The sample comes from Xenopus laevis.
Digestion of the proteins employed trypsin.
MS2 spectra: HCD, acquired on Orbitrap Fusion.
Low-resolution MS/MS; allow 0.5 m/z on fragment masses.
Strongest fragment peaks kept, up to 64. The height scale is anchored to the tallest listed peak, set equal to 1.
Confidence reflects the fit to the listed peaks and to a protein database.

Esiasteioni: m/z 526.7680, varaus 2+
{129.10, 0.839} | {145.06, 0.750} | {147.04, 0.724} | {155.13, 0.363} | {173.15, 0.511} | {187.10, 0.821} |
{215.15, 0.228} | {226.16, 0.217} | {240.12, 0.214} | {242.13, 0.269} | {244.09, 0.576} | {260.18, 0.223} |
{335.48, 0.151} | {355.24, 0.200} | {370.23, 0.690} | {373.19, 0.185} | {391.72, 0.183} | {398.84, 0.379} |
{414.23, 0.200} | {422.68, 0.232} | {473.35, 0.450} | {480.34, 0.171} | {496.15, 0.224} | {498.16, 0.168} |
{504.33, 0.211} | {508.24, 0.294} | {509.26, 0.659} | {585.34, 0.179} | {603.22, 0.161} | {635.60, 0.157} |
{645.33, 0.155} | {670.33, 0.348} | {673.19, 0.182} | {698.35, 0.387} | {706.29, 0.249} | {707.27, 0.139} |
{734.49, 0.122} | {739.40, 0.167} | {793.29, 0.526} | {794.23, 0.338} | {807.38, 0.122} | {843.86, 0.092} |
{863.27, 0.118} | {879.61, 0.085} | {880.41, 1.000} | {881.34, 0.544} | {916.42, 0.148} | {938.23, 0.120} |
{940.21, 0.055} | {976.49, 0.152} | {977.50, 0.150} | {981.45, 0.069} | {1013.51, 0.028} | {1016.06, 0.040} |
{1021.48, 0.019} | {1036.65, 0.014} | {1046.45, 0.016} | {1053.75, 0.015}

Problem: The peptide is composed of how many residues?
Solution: Its length is 10 residues.

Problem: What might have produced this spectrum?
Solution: ATSSSDMLLK
Confidence: 99%
Other contenders: none close

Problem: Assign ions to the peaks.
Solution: 147.04: y1; 373.19: y3; 504.33: y4; 706.29: y6; 880.41: y8; 981.45: y9; 173.15: b2; 129.10: y1-H2O; 355.24: y3-H2O; 155.13: b2-H2O; 145.06: a2; 242.13: b3-H2O or y2-H2O; 260.18: y2 or b3; 793.29: y7 or b8; 707.27: y6 isotope; 881.34: y8 isotope

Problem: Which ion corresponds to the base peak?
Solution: mz=880.41; ion=y8; description=the last 8 residues (SSSDMLLK), charge 1+

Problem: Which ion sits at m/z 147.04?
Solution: The signal at m/z 147.04 corresponds to y1, namely the last residue (K), charge 1+.

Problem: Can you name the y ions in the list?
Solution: y1, y3, y4, y6, y8 and y9.

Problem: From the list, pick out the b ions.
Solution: b2.